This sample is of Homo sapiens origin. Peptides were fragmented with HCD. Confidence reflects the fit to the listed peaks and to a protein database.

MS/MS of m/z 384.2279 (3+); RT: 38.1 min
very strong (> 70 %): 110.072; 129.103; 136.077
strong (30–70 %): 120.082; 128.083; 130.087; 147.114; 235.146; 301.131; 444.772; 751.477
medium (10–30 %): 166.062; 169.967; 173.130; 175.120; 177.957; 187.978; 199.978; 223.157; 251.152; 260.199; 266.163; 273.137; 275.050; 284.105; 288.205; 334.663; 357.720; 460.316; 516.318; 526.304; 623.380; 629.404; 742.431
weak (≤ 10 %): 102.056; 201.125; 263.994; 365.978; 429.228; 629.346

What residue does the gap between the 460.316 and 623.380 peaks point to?
Gap of 163.064 observed, consistent with residue mass 163.063 for tyrosine (Y).

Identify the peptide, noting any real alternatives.
VYHKYSLIK
Estimated confidence: 99%

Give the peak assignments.
- 110.07: Imm-H
- 129.10: y1-H2O+
- 130.09: y1-NH3+
- 136.08: Imm-Y
- 147.11: y1+
- 173.13: internal SL-CO
- 201.13: internal SL
- 235.15: a2+
- 260.20: y2+
- 266.16: internal HK
- 273.14: internal YH-CO
- 301.13: internal YH
- 429.23: internal YHK
- 444.77: y7++
- 460.32: y4+
- 526.30: y8++
- 623.38: y5+
- 751.48: y6+

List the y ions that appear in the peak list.
y1, y2, y4, y5, y6, y7 and y8.